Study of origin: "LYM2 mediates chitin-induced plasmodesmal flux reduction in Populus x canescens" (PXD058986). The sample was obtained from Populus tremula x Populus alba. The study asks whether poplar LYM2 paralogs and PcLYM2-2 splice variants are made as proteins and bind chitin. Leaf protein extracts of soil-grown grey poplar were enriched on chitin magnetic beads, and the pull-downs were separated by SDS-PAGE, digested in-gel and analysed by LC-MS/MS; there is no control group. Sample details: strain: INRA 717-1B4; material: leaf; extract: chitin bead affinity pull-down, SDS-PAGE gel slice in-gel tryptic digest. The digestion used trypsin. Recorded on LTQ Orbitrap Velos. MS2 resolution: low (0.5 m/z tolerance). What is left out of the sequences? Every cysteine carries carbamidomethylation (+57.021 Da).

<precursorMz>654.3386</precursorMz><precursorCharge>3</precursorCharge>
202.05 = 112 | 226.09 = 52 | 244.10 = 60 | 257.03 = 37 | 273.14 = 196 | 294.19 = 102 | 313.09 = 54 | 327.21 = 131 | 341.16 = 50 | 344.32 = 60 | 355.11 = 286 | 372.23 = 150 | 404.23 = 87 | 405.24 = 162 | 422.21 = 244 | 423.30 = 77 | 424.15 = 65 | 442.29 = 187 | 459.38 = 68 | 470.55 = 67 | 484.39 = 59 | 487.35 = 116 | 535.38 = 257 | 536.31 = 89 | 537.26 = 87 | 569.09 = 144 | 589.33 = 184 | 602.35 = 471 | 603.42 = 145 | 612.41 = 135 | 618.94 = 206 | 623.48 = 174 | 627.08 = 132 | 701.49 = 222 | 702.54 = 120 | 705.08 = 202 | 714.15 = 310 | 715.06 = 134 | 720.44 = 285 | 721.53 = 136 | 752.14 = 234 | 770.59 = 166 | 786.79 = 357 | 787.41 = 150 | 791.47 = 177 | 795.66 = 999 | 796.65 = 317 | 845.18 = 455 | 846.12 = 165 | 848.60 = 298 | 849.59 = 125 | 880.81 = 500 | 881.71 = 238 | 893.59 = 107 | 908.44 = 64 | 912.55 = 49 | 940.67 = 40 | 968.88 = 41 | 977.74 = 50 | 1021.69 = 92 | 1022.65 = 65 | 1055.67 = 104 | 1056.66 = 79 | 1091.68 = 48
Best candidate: SNAVSPTVALETANALQM(+15.99)K
Estimated probability: 0.99
Could also be: n/a
Elemental formula: C82H141N23O30S | Theoretical neutral mass: 1959.9935 Da | Error: +0.2 ppm | Explained intensity: 54% | Precursor neutral mass: 1959.994 Da
Ion assignments: y2 at 294.19; y3 at 422.21; y4 at 535.38; y6 at 720.44; y7 at 791.47; y9 at 1021.69; y14^2 at 752.14; y15^2 at 795.66; y16^2 at 845.18; y17^2 at 880.81; b2 at 202.05; b3 at 273.14; b4 at 372.23; b5 at 459.38; b10 at 940.67; b15^2 at 714.15; b16^2 at 770.59; y3-18 at 404.23; y5-17 at 589.33; b5-17 at 442.29; b13-18^2 at 612.41; b15-18^2 at 705.08; a4 at 344.32; y3-17 or b9-18^2 at 405.24; y3+i at 423.30; y4+i at 536.31; y6+i at 721.53; y9+i at 1022.65